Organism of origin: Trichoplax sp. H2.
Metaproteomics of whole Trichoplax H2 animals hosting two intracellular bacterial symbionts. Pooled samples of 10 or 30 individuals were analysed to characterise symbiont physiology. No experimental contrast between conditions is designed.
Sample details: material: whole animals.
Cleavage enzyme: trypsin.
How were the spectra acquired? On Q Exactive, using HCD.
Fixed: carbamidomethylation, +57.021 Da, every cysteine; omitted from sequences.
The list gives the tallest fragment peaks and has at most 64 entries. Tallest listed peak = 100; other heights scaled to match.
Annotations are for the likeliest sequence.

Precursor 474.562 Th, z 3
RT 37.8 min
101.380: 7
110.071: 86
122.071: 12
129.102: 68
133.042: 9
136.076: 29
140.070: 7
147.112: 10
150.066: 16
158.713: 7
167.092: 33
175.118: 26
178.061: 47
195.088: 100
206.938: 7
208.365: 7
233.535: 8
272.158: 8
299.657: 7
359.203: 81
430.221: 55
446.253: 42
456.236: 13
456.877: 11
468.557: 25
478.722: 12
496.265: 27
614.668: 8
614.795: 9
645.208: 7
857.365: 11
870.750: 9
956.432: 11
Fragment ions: 175.118 is y1, 359.203 is y3, 496.265 is y4, 857.365 is y7, 956.432 is y8, 478.722 is y8^2+, 195.088 is b2, 167.092 is a2, 468.557 is precursor-18^3+, 272.158 is int. TGI, 110.071 is H immonium, 133.042 is C(cam) immonium
Peptide candidates:
1) GHTGIVNSCHPSR, very high
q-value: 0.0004
Order not fixed by the main ion series: G1-H2, T3-I5, N7-C9, P11-S12